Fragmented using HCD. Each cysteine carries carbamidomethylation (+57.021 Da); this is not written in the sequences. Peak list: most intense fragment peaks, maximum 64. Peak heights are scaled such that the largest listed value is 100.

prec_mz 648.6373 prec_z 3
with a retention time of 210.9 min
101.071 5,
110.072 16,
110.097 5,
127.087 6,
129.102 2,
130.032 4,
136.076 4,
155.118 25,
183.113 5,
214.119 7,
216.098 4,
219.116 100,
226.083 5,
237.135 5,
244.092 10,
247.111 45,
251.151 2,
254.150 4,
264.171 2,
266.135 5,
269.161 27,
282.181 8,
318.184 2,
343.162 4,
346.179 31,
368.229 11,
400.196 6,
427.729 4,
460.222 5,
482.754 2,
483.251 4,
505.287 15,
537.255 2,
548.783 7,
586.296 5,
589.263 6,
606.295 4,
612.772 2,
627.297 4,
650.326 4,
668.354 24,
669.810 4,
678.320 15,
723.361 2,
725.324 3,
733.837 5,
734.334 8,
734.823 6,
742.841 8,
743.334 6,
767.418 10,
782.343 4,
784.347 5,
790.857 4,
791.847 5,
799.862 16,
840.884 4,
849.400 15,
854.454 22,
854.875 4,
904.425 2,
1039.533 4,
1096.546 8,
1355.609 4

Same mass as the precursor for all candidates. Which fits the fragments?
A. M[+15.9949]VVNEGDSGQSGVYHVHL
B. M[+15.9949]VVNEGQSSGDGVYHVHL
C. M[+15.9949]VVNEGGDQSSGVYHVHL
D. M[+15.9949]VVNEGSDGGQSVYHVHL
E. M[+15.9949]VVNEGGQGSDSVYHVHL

Which one? D, M[+15.9949]VVNEGSDGGQSVYHVHL. For the b and y ions, the match counts are 17 for A, 14 for B, 14 for C, 19 for D and 16 for E.

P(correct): 0.99
Marked peaks:
* 101.071 = imm Q
* 110.072 = imm H
* 136.076 = imm Y
* 183.113 = b2-CH4SO
* 214.119 = internal VN
* 216.098 = internal QS
* 219.116 = a2
* 226.083 = internal NE-H2O
* 237.135 = internal HV
* 244.092 = internal NE
* 247.111 = b2
* 251.151 = y2-H2O
* 269.161 = y2
* 282.181 = b3-CH4SO
* 318.184 = a3
* 343.162 = internal VNE
* 346.179 = b3
* 368.229 = y3
* 400.196 = internal VYH
* 427.729 = y7 2+
* 460.222 = b4
* 482.754 = y8-H2O 2+
* 483.251 = y8-NH3 2+
* 505.287 = y4
* 537.255 = internal YHVH
* 548.783 = y10 2+
* 589.263 = b5
* 606.295 = y11 2+
* 668.354 = y5
* 669.810 = y13-NH3 2+
* 678.320 = y13 2+
* 733.837 = y14-H2O 2+
* 734.334 = y14-NH3 2+
* 742.841 = y14 2+
* 767.418 = y6
* 784.347 = b8-CH4SO
* 790.857 = y15-H2O 2+
* 799.862 = y15 2+
* 840.884 = y16-NH3 2+
* 849.400 = y16 2+
* 854.454 = y7
* 1039.533 = y9
* 1096.546 = y10